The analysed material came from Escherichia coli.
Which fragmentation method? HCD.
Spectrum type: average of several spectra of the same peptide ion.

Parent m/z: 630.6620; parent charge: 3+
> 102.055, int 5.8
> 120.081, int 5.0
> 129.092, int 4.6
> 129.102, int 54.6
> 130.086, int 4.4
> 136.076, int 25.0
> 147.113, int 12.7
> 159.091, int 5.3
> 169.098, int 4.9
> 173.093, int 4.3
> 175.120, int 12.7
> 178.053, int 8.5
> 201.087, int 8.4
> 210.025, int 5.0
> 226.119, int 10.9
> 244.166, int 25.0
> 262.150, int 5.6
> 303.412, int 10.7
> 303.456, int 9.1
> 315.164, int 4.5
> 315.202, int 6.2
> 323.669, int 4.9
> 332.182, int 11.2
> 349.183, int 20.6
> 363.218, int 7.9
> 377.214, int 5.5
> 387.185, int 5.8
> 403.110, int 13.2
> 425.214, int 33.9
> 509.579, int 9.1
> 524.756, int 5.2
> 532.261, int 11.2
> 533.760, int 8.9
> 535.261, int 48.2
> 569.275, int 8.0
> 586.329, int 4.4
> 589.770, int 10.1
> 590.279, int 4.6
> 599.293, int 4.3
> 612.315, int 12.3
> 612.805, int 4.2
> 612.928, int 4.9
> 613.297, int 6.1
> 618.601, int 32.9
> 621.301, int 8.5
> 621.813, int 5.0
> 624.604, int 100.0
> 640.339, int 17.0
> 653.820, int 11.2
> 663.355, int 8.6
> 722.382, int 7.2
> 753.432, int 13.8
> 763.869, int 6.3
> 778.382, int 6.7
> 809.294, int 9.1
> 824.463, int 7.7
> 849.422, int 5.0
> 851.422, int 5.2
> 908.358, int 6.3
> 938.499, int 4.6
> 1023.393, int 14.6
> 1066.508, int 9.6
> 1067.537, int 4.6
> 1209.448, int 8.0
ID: SRIPEGLAGGTEGKFNEK, probable, 90%
Molecular formula: C81H132N24O28 | Protein: Ferrienterobactin receptor (fepA, P05825) | Stretches of unproven order: S1-G6, K14-E17
Marked peaks:
102.055,immonium E
120.081,immonium F
129.102,y1-H2O
130.086,y1-NH3
147.113,y1
377.214,b7 2+
524.756,y10-H2O 2+
533.760,y10 2+
569.275,y11 2+
613.297,b13 2+
640.339,b6
722.382,y6
753.432,b7
824.463,b8
851.422,y7
938.499,b10
1066.508,y10